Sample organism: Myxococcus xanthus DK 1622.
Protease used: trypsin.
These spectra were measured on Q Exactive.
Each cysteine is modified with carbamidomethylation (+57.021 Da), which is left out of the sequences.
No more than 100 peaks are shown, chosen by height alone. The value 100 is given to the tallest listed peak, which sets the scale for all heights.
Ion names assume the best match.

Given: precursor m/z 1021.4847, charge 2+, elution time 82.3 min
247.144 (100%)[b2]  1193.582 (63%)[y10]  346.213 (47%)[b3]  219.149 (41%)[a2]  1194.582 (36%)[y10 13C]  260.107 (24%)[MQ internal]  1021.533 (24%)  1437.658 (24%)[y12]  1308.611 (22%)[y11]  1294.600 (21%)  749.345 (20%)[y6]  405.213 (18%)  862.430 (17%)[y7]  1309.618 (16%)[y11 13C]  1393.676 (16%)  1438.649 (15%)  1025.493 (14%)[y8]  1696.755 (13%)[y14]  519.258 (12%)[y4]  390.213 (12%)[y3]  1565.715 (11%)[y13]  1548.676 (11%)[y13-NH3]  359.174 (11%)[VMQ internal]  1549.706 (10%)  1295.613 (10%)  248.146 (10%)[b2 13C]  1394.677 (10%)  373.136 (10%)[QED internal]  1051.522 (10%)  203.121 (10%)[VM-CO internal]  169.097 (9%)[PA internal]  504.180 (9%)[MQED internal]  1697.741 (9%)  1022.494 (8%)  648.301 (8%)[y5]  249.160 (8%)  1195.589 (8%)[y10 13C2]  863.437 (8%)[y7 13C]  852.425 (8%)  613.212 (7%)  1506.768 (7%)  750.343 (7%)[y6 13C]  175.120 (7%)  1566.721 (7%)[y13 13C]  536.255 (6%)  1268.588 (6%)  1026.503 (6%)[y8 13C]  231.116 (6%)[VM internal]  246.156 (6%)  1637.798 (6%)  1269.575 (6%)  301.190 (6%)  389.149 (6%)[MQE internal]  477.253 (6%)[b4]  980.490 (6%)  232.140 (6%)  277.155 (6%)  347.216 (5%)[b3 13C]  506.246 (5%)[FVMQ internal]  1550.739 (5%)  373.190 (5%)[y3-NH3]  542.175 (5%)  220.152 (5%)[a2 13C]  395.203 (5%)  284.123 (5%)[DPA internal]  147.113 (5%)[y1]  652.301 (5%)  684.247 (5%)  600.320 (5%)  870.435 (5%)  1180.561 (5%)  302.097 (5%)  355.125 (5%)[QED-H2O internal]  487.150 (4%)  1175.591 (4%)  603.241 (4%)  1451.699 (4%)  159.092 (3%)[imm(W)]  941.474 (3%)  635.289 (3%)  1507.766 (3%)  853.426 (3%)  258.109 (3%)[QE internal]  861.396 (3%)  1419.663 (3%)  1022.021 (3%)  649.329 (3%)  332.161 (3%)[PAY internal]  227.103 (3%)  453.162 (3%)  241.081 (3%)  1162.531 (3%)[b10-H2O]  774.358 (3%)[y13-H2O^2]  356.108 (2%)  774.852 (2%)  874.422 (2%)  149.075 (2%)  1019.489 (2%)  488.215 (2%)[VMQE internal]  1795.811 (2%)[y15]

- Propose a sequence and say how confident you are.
  VFVMQEDPAYLTEEGWK (firm, 99%)
Further peaks fit a co-eluting peptide: YIQMLVNEAQSLQEYGR (2+), giving 175.120 y1; 232.140 y2; 277.155 b2; 395.203 y3; 405.213 b3; 536.255 b4; 652.301 y5; 852.425 y7; 1051.522 y9; 1180.561 y10; 1294.600 y11; 1393.676 y12; 1637.798 y14